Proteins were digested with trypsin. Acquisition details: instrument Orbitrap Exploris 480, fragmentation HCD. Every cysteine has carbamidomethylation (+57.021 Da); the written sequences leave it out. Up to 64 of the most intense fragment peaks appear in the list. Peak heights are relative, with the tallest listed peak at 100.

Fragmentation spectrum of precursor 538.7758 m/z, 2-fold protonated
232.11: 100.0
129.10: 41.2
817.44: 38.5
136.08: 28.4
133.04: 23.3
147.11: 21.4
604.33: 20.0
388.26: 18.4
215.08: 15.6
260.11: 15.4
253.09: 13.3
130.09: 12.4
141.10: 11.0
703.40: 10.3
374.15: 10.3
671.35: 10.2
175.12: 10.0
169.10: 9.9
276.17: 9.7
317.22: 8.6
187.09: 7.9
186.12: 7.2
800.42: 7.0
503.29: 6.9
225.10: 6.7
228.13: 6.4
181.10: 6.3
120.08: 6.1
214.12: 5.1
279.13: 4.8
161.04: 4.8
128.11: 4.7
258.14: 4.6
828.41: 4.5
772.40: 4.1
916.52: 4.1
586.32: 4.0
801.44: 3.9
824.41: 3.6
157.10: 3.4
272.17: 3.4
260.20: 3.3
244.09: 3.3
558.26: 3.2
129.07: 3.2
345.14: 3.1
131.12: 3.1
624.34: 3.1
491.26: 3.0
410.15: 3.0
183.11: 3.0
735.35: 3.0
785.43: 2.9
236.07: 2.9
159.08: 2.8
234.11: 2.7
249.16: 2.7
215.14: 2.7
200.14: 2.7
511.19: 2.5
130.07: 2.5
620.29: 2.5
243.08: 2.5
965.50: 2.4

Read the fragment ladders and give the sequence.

The neutral mass of the precursor (m/z 538.7758, 2+) is 1075.537 Da.

y ladder, read from the C-terminal end, beginning with water plus a proton (19.018):
y1 147.11: +128.09 = K
y2 260.20: +113.09 = L/I
y3 317.22: +57.02 = G
y4 388.26: +71.04 = A
y5 503.29: +115.03 = D
y6 604.33: +101.04 = T
y7 703.40: +99.07 = V
y8 817.44: +114.04 = N
y9 916.52: +99.08 = V
Delta mass, final y ion to intact peptide (MH+): 160.02 = C(+57.02)

b series, N-terminal residue first, counted from a proton (1.007):
b2 260.11: +259.10 = a gap that fits C(+57.02) + V, or M + Q (order open)
b3 374.15: +114.04 = N

The match is the peptide CVNVTDAGLK. Its calculated mass is 1075.533 Da. The steps do not tell L from I, so the letters chosen there are not shown by the ladders.

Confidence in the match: 0.99
Fragment assignments: AG internal = 129.07; y1-18 = 129.10; y1-17 = 130.09; a1 = 133.04; y1 = 147.11; a2 = 232.11; DAG internal = 244.09; b2 = 260.11; y2 = 260.20; y3 = 317.22; TDAG internal = 345.14; b3 = 374.15; y4 = 388.26; y5 = 503.29; y6-18 = 586.32; y6 = 604.33; y7 = 703.40; y8-17 = 800.42; y8 = 817.44; y9 = 916.52